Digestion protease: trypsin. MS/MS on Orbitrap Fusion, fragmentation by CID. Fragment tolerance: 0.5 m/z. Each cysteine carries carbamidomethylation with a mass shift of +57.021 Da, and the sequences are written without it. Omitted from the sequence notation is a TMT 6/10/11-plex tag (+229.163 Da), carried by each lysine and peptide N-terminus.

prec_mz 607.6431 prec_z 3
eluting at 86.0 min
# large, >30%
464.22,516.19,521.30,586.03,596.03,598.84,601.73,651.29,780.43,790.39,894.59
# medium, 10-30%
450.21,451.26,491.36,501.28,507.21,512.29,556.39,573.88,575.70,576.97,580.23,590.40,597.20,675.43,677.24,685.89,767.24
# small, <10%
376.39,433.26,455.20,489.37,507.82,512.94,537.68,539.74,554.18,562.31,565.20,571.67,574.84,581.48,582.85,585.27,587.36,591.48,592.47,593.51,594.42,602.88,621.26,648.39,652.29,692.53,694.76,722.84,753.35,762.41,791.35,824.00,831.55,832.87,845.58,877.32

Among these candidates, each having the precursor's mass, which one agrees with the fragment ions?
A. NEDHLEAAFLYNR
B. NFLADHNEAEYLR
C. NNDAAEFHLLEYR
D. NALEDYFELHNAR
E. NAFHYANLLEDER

Answer: B
b and y ions that find a matching peak: 3 for A, 17 for B, 6 for C, 2 for D and 2 for E.

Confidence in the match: very strong, 99%
Ion assignments: precursor-H2O+++ (601.73); b5+ (790.39); b8++ (586.03); y7+ (894.59); b7++ (521.30); y6+ (780.43); b6++ (464.22); y8++ (516.19); y5+ (651.29); b8-H2O++ (576.97); b10++ (685.89); b4+ (675.43); b11++ (767.24); y3+ (451.26); y4+ (580.23); y9++ (573.88); b2+ (491.36); b9++ (621.26); b3-NH3+ (587.36); y4-H2O+ (562.31); b12++ (824.00); b5+ 13C (791.35); y3-H2O+ (433.26); y5+ 13C (652.29)